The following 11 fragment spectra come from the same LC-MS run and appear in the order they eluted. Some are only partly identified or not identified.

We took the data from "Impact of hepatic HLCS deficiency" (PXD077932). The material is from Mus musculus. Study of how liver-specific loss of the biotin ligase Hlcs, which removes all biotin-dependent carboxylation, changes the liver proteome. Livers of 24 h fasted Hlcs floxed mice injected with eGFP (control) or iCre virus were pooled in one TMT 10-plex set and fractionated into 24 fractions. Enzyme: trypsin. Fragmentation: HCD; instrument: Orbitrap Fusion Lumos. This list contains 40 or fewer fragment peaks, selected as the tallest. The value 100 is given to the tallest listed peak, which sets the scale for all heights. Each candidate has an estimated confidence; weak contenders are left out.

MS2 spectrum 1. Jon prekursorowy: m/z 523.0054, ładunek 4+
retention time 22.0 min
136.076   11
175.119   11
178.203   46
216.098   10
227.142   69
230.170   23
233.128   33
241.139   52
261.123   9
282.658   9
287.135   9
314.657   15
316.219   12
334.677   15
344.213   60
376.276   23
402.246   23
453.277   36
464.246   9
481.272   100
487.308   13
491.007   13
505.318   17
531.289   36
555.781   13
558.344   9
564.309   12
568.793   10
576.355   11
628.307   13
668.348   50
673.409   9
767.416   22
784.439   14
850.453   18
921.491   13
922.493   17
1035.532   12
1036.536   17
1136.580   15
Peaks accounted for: 175.119 [y1 +R] | 402.246 [y3 +VQ] | 531.289 [y4 +E] | 668.348 [y5 +H] | 334.677 [y5^2] | 344.213 [b1 +(+229.16)-N] | 481.272 [b2 +H] | 241.139 [b2^2] | 628.307 [b3 +M(+15.99)] | 314.657 [b3^2] | 464.246 [b2-NH3] | 564.309 [b3-CH4SO] | 316.219 [a1] | 453.277 [a2] | 233.128 [internal-PY-CO] | 261.123 [internal-PY] | 136.076 [Y immonium] | 230.170 [cleaved tag]
Proposed peptide: (+229.16)-NHM(+15.99)PYTDAMIHEVQR picked at isotope +2
Posterior probability: 98%
Backbone bonds with an ion: 7 of 14
Source protein: Cytochrome P450 2C39 (Cyp2c39, P56656)
Neutral mass: 2087.992 Da (M+2 peak)

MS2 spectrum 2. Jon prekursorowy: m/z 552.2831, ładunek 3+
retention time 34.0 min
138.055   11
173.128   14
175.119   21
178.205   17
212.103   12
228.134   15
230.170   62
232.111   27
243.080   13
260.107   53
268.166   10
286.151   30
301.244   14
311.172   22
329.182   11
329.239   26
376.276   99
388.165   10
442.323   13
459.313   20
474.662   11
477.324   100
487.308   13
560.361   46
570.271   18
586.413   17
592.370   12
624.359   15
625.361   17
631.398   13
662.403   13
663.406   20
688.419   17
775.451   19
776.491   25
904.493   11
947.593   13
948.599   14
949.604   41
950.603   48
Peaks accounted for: 376.276 [y1 +K(+229.16)] | 477.324 [y2 +T] | 624.359 [y3 +M(+15.99)] | 260.107 [b2 +VC(+57.02)] | 459.313 [y2-H2O] | 560.361 [y3-CH4SO] | 631.398 [y4-CH4SO] | 688.419 [y5-CH4SO] | 775.451 [y6-CH4SO] | 904.493 [y7-CH4SO] | 570.271 [b5-H2O] | 232.111 [a2] | 311.172 [internal-VQT-H2O] | 329.182 [internal-VQT] | 388.165 [internal-C(+57.02)VQ] | 230.170 [cleaved tag]
Proposed peptide: VC(+57.02)VQTVESGAM(+15.99)TK(+229.16)
Posterior probability: 80%
Also possible: something unlisted 20%
Neutral mass: 1653.827 Da

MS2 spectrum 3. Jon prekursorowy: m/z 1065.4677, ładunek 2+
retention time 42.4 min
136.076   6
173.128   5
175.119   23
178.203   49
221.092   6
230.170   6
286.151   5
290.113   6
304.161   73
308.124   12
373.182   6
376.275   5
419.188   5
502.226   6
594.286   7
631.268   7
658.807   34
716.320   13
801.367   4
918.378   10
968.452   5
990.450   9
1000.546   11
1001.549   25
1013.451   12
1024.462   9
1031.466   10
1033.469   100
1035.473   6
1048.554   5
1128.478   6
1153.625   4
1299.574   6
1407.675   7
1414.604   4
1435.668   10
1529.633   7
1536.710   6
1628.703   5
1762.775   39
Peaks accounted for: 175.119 [y1 +R] | 304.161 [y2 +E] | 419.188 [y3 +D] | 221.092 [b2 +YG] | 308.124 [b3 +S] | 1035.473 [b9] | 1435.668 [b13] | 286.151 [y2-H2O] | 502.226 [y4-CH4SO] | 631.268 [y5-CH4SO] | 918.378 [y8-CH4SO] | 1031.466 [y9-CH4SO] | 290.113 [b3-H2O] | 1762.775 [b16-CH4SO] | 1407.675 [a13] | 1033.469 [prec-CH4SO^2] | 136.076 [Y immonium]
Proposed peptide: YGSIVDDERLSAEEM(+15.99)DER
Posterior probability: 90%
Backbone bonds with an ion: 7 of 17
Source protein: Ras GTPase-activating-like protein IQGAP2 (Iqgap2, Q3UQ44)
Neutral mass: 2128.921 Da

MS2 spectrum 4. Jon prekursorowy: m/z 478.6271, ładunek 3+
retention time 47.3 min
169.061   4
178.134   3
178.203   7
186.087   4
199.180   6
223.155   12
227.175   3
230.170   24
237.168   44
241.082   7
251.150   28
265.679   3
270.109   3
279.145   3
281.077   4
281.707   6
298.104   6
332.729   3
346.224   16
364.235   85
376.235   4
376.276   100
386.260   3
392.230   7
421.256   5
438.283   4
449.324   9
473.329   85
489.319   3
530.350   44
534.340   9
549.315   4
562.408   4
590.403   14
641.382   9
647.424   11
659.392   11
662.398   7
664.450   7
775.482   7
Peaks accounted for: 376.276 [y1 +K(+229.16)] | 473.329 [y2 +P] | 237.168 [y2^2] | 530.350 [y3 +G] | 265.679 [y3^2] | 659.392 [y4 +E] | 227.175 [b2 +IL] | 364.235 [b3 +H] | 590.403 [b5 +LL] | 647.424 [b6 +G] | 775.482 [b7 +Q] | 641.382 [y4-H2O] | 346.224 [b3-H2O] | 199.180 [a2] | 562.408 [a5] | 186.087 [internal-GQ] | 223.155 [internal-LH-CO] | 251.150 [internal-LH] | 421.256 [internal-HLLG] | 230.170 [cleaved tag]
Proposed peptide: ILHLLGQEGPK(+229.16)
Posterior probability: 99%
Backbone bonds with an ion: 8 of 10
Source protein: Coatomer subunit gamma-1 (Copg1, Q9QZE5)
Neutral mass: 1432.859 Da

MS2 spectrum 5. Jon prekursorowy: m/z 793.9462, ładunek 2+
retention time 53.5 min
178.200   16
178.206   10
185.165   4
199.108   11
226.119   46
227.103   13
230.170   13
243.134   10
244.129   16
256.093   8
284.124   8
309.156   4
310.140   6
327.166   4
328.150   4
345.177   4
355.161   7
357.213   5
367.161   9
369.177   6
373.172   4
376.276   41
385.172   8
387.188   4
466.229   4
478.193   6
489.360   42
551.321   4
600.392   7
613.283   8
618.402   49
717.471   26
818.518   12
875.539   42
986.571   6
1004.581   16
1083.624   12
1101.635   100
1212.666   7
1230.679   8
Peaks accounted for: 376.276 [y1 +K(+229.16)] | 489.360 [y2 +I] | 618.402 [y3 +E] | 717.471 [y4 +V] | 818.518 [y5 +T] | 875.539 [y6 +G] | 1004.581 [y7 +E] | 1101.635 [y8 +P] | 551.321 [y8^2] | 1230.679 [y9 +E] | 244.129 [b3 +GSV] | 357.213 [b4 +L] | 600.392 [y3-H2O] | 986.571 [y7-H2O] | 1083.624 [y8-H2O] | 1212.666 [y9-H2O] | 226.119 [b3-H2O] | 199.108 [internal-EP-CO] | 227.103 [internal-EP] | 243.134 [internal-LE] | 284.124 [internal-PEG] | 385.172 [internal-PEGT] | 387.188 [internal-EGTV] | 613.283 [internal-PEGTVE] | 230.170 [cleaved tag]
Proposed peptide: GSVLEPEGTVEIK(+229.16)
Posterior probability: 99%
Backbone bonds with an ion: 10 of 12
Source protein: Acetyl-CoA carboxylase 1 (Acaca, Q5SWU9)
Neutral mass: 1585.878 Da

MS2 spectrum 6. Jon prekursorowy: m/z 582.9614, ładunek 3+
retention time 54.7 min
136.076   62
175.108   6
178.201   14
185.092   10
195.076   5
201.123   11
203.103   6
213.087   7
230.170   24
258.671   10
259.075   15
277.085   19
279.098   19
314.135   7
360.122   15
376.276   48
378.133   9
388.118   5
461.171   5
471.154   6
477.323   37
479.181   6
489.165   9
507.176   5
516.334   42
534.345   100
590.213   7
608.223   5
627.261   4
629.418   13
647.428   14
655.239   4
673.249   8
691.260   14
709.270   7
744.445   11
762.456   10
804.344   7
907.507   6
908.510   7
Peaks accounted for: 376.276 [y1 +K(+229.16)] | 477.323 [y2 +T] | 534.345 [y3 +G] | 647.428 [y4 +L] | 762.456 [y5 +D] | 203.103 [b2 +TT] | 479.181 [b4 +EM(+15.99)] | 608.223 [b5 +E] | 709.270 [b6 +T] | 516.334 [y3-H2O] | 258.671 [y3-H2O^2] | 629.418 [y4-H2O] | 744.445 [y5-H2O] | 907.507 [y6-H2O] | 185.092 [b2-H2O] | 314.135 [b3-H2O] | 461.171 [b4-H2O] | 590.213 [b5-H2O] | 691.260 [b6-H2O] | 804.344 [b7-H2O] | 175.108 [a2] | 259.075 [internal-EM(+15.99)-H2O] | 277.085 [internal-EM(+15.99)] | 279.098 [internal-YD] | 360.122 [internal-TEM(+15.99)-H2O] | 378.133 [internal-TEM(+15.99)] | 507.176 [internal-TEM(+15.99)E] | 136.076 [Y immonium] | 230.170 [cleaved tag]
Proposed peptide: TTEM(+15.99)ETIYDLGTK(+229.16)
Posterior probability: 99%
Backbone bonds with an ion: 9 of 12
Source protein: RuvB-like 2 (Ruvbl2, Q9WTM5)
Neutral mass: 1745.862 Da

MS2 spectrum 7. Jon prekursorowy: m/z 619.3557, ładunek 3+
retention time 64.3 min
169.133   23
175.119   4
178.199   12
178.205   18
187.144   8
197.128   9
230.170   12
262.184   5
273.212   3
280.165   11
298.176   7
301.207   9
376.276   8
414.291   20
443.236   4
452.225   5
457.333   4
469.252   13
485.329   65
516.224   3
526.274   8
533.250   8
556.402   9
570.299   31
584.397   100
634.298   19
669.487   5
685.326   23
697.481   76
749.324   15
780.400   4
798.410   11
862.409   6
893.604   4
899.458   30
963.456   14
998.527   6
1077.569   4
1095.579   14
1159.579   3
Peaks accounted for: 175.119 [y1 +R] | 533.250 [y4 +PM(+15.99)N] | 634.298 [y5 +T] | 749.324 [y6 +D] | 862.409 [y7 +L] | 963.456 [y8 +T] | 1159.579 [y10 +PV] | 301.207 [b1 +(+229.16)-A] | 414.291 [b2 +I] | 485.329 [b3 +A] | 584.397 [b4 +V] | 697.481 [b5 +L] | 893.604 [b7 +PV] | 469.252 [y4-CH4SO] | 516.224 [y4-NH3] | 570.299 [y5-CH4SO] | 685.326 [y6-CH4SO] | 798.410 [y7-CH4SO] | 899.458 [y8-CH4SO] | 998.527 [y9-CH4SO] | 1095.579 [y10-CH4SO] | 273.212 [a1] | 457.333 [a3] | 556.402 [a4] | 669.487 [a5] | 169.133 [internal-PV-CO] | 197.128 [internal-PV] | 280.165 [internal-PVT-H2O] | 298.176 [internal-PVT] | 230.170 [cleaved tag]
Proposed peptide: (+229.16)-AIAVLPVTLDTPM(+15.99)NR
Posterior probability: 95%
Backbone bonds with an ion: 11 of 14
Source protein: Dihydropteridine reductase (Qdpr, Q8BVI4)
Neutral mass: 1855.045 Da

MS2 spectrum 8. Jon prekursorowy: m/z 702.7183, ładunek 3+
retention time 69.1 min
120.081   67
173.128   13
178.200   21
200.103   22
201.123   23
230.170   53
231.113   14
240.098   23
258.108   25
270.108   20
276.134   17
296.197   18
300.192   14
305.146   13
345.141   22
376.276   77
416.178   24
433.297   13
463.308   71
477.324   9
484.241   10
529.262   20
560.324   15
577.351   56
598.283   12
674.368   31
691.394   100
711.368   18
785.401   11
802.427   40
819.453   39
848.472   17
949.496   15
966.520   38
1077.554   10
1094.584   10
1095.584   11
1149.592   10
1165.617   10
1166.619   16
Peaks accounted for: 376.276 [y1 +K(+229.16)] | 463.308 [y2 +S] | 577.351 [y3 +N] | 691.394 [y4 +N] | 819.453 [y5 +Q] | 966.520 [y6 +F] | 1094.584 [y7 +Q] | 1165.617 [y8 +A] | 416.178 [b4] | 529.262 [b5 +I] | 560.324 [y3-NH3] | 674.368 [y4-NH3] | 802.427 [y5-NH3] | 949.496 [y6-NH3] | 1077.554 [y7-NH3] | 270.108 [b3-H2O] | 711.368 [b7-H2O] | 173.128 [internal-LS-CO] | 200.103 [internal-AQ] | 201.123 [internal-LS] | 240.098 [internal-EQ-H2O] | 258.108 [internal-EQ] | 276.134 [internal-QF] | 300.192 [internal-SLV] | 345.141 [internal-SEQ] | 120.081 [F immonium] | 230.170 [cleaved tag] | 1095.584 [y7 isotope]
Proposed peptide: ASEQILSLVAQFQNNSK(+229.16)
Posterior probability: 99%
Backbone bonds with an ion: 10 of 16
Source protein: Malonyl-CoA decarboxylase, mitochondrial (Mlycd, Q99J39)
Neutral mass: 2105.133 Da

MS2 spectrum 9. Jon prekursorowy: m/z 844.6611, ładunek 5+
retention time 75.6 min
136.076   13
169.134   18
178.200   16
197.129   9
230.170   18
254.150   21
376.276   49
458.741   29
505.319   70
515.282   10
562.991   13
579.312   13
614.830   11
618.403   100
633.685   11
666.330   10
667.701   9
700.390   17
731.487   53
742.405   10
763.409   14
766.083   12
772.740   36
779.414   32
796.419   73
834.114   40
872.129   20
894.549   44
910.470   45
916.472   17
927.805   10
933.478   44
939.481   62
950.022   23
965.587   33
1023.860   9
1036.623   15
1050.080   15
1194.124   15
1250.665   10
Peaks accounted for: 376.276 [y1 +K(+229.16)] | 505.319 [y2 +E] | 618.403 [y3 +L] | 731.487 [y4 +I] | 894.549 [y5 +Y] | 965.587 [y6 +A] | 1036.623 [y7 +A] | 666.330 [b4] | 779.414 [b5 +L] | 916.472 [b6 +H] | 458.741 [b6^2] | 515.282 [b7^2 +I] | 579.312 [b8^2 +Q] | 614.830 [b9^2 +A] | 562.991 [b11^3 +TK(+229.16)] | 950.022 [b13^2 +PD] | 633.685 [b13^3] | 1050.080 [b15^2 +TV] | 700.390 [b15^3] | 772.740 [b17^3 +GC(+57.02)] | 1194.124 [b18^2 +A] | 796.419 [b18^3] | 1250.665 [b19^2 +L] | 834.114 [b19^3] | 872.129 [b20^3 +N] | 910.470 [b21^3 +D] | 939.481 [b22^3 +S] | 1023.860 [b25^3 +PVG] | 169.134 [internal-PV-CO] | 197.129 [internal-PV] | 254.150 [internal-PVG] | 136.076 [Y immonium] | 230.170 [cleaved tag]
Proposed peptide: (+229.16)-ESGYLHIQATK(+229.16)PDTVGC(+57.02)ALNDSPVGLAAYILEK(+229.16) picked at isotope +1
Posterior probability: 98%
Backbone bonds with an ion: 23 of 32
Source protein: Epoxide hydrolase 1 (Ephx1, Q9D379)
Neutral mass: 4218.269 Da (M+1 peak)

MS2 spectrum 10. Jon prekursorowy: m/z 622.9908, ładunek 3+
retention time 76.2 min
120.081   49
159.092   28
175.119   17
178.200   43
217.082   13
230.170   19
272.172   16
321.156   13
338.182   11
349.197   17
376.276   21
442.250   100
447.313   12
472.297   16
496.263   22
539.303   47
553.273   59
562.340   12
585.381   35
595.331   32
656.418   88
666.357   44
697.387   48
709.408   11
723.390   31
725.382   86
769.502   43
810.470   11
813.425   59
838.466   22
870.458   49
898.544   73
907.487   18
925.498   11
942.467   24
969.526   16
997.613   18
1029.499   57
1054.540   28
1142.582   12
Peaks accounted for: 175.119 [y1 +R] | 338.182 [y2 +Y] | 553.273 [y4 +SQ] | 666.357 [y5 +L] | 813.425 [y6 +F] | 942.467 [y7 +E] | 1029.499 [y8 +S] | 1142.582 [y9 +L] | 442.250 [b2 +(+229.16)-PD] | 539.303 [b3 +P] | 725.382 [b4 +W] | 838.466 [b5 +L] | 925.498 [b6 +S] | 1054.540 [b7 +E] | 321.156 [y2-NH3] | 907.487 [b6-H2O] | 697.387 [a4] | 810.470 [a5] | 217.082 [internal-SE] | 120.081 [F immonium] | 159.092 [W immonium] | 230.170 [cleaved tag]
Proposed peptide: (+229.16)-PDPWLSEFLSQYR
Posterior probability: 99%
Backbone bonds with an ion: 10 of 12
Source protein: Peroxisomal bifunctional enzyme (Ehhadh, Q9DBM2)
Neutral mass: 1865.951 Da

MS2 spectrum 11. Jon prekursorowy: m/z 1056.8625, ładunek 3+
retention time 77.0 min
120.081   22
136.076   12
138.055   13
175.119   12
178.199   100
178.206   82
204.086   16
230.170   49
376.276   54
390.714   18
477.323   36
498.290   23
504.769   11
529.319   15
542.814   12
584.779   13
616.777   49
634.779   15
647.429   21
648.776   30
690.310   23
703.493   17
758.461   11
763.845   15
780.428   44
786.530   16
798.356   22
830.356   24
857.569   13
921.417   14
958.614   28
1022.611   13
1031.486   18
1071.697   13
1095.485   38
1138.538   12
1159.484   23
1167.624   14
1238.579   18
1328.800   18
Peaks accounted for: 376.276 [y1 +K(+229.16)] | 477.323 [y2 +T] | 703.493 [y4 +LL] | 1022.611 [y7 +TAM(+15.99)] | 1159.484 [b7] | 648.776 [b8^2 +H] | 786.530 [y5-CH4SO] | 857.569 [y6-CH4SO] | 958.614 [y7-CH4SO] | 1071.697 [y8-CH4SO] | 1328.800 [y10-CH4SO] | 830.356 [b11-H2O^2] | 120.081 [F immonium] | 136.076 [Y immonium] | 230.170 [cleaved tag]
Proposed peptide: (+229.16)-VMYM(+31.99)DEEHFFSVEQITAM(+15.99)LLTK(+229.16)
Posterior probability: 20%
Also possible: (+229.16)-VM(+31.99)YMDEEHFFSVEQITAM(+15.99)LLTK(+229.16) 20%; something unlisted 60%
The peaks do not settle the modification site.
Neutral mass: 3167.566 Da